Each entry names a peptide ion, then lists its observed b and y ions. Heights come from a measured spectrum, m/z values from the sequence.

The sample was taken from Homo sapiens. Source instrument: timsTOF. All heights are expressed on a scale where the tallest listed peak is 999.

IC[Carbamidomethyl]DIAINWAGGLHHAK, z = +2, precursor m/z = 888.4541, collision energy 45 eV
274.12 ... 922 (b2)
389.15 ... 624 (b3)
502.23 ... 999 (b4)
573.27 ... 643 (b5)
686.35 ... 288 (b6)
719.39 ... 173 (y7)
790.43 ... 259 (y8)
976.51 ... 634 (y9)
1090.55 ... 500 (y10)
1203.64 ... 221 (y11)
1274.68 ... 327 (y12)

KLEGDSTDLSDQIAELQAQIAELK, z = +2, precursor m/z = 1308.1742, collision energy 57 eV
389.24 ... 371 (y3)
460.28 ... 999 (y4)
543.28 ... 342 (b5)
573.36 ... 86 (y5)
701.42 ... 371 (y6)
731.36 ... 407 (b7)
772.46 ... 200 (y7)
846.38 ... 378 (b8)
900.51 ... 328 (y8)
959.47 ... 549 (b9)
1013.60 ... 78 (y9)
1046.50 ... 357 (b10)
1161.53 ... 207 (b11)
1402.67 ... 143 (b13)

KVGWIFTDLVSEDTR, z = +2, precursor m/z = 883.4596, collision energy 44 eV
276.17 ... 999 (y2)
391.19 ... 364 (y3)
471.27 ... 86 (b4)
584.36 ... 535 (b5)
607.27 ... 157 (y5)
706.34 ... 485 (y6)
731.42 ... 350 (b6)
819.42 ... 136 (y7)
934.45 ... 178 (y8)
947.50 ... 592 (b8)
1035.50 ... 878 (y9)
1060.58 ... 285 (b9)
1159.65 ... 649 (b10)
1182.56 ... 521 (y10)
1295.65 ... 193 (y11)
1375.73 ... 335 (b12)
1481.73 ... 150 (y12)
1538.75 ... 207 (y13)

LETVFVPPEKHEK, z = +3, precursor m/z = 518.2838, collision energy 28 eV
243.13 ... 711 (b2)
432.73 ... 844 (y7 2+)
541.31 ... 566 (y4)
689.39 ... 999 (b6)
767.40 ... 679 (y6)
864.46 ... 515 (y7)